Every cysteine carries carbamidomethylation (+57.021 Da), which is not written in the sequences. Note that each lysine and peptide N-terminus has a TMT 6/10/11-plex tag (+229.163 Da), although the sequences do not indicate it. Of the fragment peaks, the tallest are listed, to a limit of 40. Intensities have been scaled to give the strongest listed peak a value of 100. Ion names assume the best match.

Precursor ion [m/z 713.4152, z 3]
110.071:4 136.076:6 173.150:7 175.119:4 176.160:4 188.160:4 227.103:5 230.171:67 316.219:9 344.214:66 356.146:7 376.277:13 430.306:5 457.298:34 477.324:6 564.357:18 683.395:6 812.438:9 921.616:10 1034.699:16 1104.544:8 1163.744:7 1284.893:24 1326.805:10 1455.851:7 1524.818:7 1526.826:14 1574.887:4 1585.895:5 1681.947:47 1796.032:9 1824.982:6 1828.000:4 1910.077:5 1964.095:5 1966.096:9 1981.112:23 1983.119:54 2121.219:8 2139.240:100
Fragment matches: 376.28 (y1); 477.32 (y2); 564.36 (y3); 921.62 (y4); 1034.70 (y5); 1163.74 (y6); 1326.81 (y7); 1455.85 (y8); 1681.95 (y10); 344.21 (b1); 457.30 (b2); 683.40 (b4); 812.44 (b5); 1104.54 (b7); 1574.89 (b9); 316.22 (a1); 227.10 (int PE); 356.15 (int PEE); 136.08 (imm Y); 230.17 (intact tag)
Interpretation: NLPEEYELKSTK
Match confidence: 0.99
Alternative assignments: none
Chemical formula: C88[13C]12H163N18[15N]3O29
Theoretical neutral mass: 2137.2239 Da
Intensity explained: 54%
Cleavages seen: 10 of 11
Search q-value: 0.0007
From protein: DNA mismatch repair protein Msh6 (MSH6, P52701)
Taxon: Homo sapiens
Measured neutral mass: 2137.224 Da
Residues the ladder does not order: P3-E4

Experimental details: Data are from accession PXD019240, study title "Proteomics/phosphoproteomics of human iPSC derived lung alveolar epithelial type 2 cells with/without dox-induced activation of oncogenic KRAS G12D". Sample source (organism): Homo sapiens. Sample conditions: strain: iPSC line with NKX2-1 GFP and SFTPC tdTomato reporters; material: iPSC-derived alveolar epithelial type 2 cells; genotype: doxycycline-inducible KRAS G12D in AAVS1; extract: whole proteome; tmt mix: doxycycline vs vehicle. The peptides result from digestion with trypsin. Run on Q Exactive HF-X. Charge deconvolution was applied to those fragments whose charge was readable.